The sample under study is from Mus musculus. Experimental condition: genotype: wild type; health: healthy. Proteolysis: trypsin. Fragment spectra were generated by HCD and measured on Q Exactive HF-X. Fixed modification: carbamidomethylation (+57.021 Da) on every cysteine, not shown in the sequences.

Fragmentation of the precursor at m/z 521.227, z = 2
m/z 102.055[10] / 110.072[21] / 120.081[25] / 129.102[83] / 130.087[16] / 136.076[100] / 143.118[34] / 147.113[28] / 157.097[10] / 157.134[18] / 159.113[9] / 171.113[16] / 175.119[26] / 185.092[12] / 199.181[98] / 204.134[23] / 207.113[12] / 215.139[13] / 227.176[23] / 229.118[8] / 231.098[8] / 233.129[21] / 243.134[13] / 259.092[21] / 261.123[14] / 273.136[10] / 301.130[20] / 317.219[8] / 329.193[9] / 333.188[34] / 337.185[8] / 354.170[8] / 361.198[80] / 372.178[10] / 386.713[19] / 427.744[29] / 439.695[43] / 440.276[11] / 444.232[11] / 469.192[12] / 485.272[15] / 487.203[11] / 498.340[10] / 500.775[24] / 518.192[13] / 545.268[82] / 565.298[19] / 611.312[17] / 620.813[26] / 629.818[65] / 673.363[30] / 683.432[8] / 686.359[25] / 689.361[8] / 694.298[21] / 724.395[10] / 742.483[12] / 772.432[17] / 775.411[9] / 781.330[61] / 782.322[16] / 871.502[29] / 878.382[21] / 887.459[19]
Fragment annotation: {"175.119": "y(1)", "361.198": "y(2)", "694.298": "y(5)", "781.330": "y(6)", "878.382": "y(7)", "439.695": "y(7)++", "261.123": "b(2)", "233.129": "a(2)", "518.192": "int PSSMD", "136.076": "immonium Y"}
ID: YPSSMDWR - 98%
Monoisotopic mass: 1040.4386 Da
Intensity explained: 26%
Cleavages seen: 5 of 7
From protein: Pro-cathepsin H (Ctsh, P49935)
Residues: 114-121
Observed mass: 1040.439 Da
Specificity: one end was not made by the enzyme
Order taken from the database: S4-D6